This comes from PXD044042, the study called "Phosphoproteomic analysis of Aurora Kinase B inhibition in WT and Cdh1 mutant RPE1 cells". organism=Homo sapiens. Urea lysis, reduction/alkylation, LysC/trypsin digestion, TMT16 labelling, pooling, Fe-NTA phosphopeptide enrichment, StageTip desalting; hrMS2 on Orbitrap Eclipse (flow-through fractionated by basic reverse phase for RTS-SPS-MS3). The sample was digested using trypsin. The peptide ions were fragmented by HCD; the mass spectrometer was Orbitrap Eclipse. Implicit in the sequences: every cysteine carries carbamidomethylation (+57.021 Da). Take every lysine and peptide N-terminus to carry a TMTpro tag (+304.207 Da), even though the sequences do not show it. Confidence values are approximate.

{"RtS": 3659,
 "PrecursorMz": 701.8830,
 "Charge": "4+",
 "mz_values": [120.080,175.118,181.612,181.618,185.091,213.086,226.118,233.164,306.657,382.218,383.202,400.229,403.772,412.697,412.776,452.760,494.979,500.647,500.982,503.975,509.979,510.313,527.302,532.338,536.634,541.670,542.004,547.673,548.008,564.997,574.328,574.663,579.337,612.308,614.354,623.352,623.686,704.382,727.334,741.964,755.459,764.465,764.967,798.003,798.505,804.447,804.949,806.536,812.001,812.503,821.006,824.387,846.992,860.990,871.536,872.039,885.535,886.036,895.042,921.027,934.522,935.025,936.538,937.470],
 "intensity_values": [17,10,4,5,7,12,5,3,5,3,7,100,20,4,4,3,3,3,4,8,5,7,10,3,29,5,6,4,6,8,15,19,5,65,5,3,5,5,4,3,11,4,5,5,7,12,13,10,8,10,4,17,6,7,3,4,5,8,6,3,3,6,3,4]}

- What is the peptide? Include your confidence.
  KS(ph)PRPAGPQLFLPDPDPQR
Confidence in the match: 99%

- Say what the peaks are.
  400.229: y3 | 612.308: y5 | 536.634: b9^3 | 403.772: b2-H3PO4^2 | 574.663: b10^3 13C | 824.387: y7 | 120.080: imm. F | 574.328: b10^3 | 804.949: b9^2 13C | 804.447: b9^2 | 213.086: internal PD | 755.459: b9-H3PO4^2 | 806.536: b2-H3PO4 | 812.503: b10-H3PO4^2 13C | 175.118: y1 | 812.001: b10-H3PO4^2 | 886.036: b11-H3PO4^2 13C | 860.990: b10^2 | 383.202: y3-NH3 | 185.091: internal PD-CO | 935.025: b11^2 13C | 885.535: b11-H3PO4^2 | 623.686: b11^3 13C | 226.118: internal PQ | 306.657: y5^2 | 579.337: b4^2 | 412.697: y7^2 | 937.470: y8 | 727.334: y6 | 382.218: y3-H2O | 452.760: b2^2 | 623.352: b11^3 | 934.522: b11^2

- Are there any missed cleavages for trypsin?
  It contains 1, located after K1.